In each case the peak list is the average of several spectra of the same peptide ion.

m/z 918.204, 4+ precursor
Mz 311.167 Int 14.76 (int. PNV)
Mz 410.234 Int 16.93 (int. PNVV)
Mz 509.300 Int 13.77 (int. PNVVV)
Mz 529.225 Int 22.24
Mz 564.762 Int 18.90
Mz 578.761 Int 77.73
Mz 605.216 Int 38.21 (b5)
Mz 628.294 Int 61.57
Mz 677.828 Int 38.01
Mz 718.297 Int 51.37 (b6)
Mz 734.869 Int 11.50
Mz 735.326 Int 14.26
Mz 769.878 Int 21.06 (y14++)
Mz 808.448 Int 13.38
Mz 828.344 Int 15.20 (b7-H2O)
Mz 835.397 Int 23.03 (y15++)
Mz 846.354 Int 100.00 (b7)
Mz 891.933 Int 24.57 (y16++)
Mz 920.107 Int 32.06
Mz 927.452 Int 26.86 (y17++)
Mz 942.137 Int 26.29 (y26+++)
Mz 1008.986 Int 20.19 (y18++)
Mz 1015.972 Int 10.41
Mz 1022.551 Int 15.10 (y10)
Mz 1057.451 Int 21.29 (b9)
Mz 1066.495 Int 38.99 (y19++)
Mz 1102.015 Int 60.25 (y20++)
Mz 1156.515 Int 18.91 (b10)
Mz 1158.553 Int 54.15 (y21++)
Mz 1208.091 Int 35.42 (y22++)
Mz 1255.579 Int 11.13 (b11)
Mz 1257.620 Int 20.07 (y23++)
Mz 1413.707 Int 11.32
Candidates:
#1 C[Carbamidomethyl]VSEEIQPNVVVLADYAIMYESHPSSHPTVAVK (90%)
Modified residues: carbamidomethylation on C1
Formula: C162H253N41O52S2

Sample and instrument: Taxon: Zea mays. Fragmented using CID.